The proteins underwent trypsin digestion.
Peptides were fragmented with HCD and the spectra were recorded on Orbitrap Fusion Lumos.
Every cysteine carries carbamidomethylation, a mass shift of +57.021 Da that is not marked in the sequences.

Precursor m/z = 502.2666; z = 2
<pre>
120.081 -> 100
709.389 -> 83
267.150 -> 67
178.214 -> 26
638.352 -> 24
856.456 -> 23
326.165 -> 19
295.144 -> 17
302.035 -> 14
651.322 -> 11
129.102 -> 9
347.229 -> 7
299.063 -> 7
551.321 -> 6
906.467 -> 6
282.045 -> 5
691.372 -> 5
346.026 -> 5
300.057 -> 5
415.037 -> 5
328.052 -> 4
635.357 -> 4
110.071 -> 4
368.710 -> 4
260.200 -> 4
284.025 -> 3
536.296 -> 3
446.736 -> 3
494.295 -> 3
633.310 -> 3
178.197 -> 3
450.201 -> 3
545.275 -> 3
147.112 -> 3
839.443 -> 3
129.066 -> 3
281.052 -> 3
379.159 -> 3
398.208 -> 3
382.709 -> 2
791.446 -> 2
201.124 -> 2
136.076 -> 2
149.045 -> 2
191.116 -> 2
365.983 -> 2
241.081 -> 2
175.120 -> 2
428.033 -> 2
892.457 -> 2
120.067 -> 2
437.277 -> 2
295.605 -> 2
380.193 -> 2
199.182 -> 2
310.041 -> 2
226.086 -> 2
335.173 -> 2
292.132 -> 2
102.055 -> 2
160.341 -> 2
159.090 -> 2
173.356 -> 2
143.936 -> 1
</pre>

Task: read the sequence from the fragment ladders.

In neutral form, the 2+ precursor at m/z 502.2666 has a mass of 1002.519 Da.

Starting from water plus a proton (19.018), the y series reads from the C-terminus:
y1 147.112: +128.094 = K
y2 260.200: +113.088 = L/I
y3 347.229: +87.029 = S
y4 494.295: +147.066 = F
y5 551.321: +57.026 = G
y6 638.352: +87.031 = S
y7 709.389: +71.037 = A
y8 856.456: +147.067 = F
The last y ion falls 147.07 short of MH+, which corresponds to F

Match = FFASGFSLK, mass (calc.) = 1002.517 Da. Telling L from I takes more than these masses.

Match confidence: almost certain, 99%
Peaks accounted for:
immonium F: 120.081
y1-H2O: 129.102
y1: 147.112
SL internal: 201.124
y2: 260.200
a2: 267.150
b2: 295.144
y3: 347.229
SGFS internal: 379.159
y4: 494.295
y5: 551.321
y6: 638.352
y7-H2O: 691.372
y7: 709.389
y8: 856.456